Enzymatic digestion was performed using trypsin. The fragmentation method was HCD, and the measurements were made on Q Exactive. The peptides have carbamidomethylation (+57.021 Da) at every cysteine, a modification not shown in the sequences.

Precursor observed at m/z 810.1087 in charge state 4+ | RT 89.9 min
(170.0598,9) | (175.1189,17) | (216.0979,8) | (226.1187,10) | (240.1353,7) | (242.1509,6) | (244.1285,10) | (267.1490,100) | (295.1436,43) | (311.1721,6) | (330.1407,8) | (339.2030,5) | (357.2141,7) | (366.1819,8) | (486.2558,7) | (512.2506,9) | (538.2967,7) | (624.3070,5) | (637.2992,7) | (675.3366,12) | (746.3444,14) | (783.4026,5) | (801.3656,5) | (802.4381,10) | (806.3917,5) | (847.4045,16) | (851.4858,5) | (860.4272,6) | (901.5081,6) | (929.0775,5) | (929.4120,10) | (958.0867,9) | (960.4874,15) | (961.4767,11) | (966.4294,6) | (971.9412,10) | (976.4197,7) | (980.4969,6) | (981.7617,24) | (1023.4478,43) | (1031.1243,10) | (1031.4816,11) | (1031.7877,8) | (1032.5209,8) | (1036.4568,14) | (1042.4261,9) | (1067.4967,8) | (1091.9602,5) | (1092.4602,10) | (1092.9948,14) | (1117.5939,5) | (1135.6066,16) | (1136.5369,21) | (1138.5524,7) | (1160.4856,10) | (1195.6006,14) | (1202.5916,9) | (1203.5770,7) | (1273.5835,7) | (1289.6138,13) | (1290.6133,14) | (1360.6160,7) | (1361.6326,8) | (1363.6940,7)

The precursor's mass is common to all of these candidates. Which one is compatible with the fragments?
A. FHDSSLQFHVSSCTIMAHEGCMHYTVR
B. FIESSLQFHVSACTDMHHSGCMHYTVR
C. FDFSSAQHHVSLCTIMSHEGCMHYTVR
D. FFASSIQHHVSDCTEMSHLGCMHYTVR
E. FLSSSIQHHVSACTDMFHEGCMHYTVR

D.

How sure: confident
Annotation:
175.12  y1
538.30  y4
806.39  y6
966.43  y7
1023.45  y8
1136.54  y9
1273.58  y10
637.30  y10^2
1360.62  y11
746.34  y12^2
1042.43  y17^2
1091.96  y18^2
1160.49  y19^2
929.08  y23^3
958.09  y24^3
981.76  y25^3
295.14  b2
366.18  b3
267.15  a2
242.15  internal-IQ
929.41  y23^3 M+1
1092.46  y18^2 M+1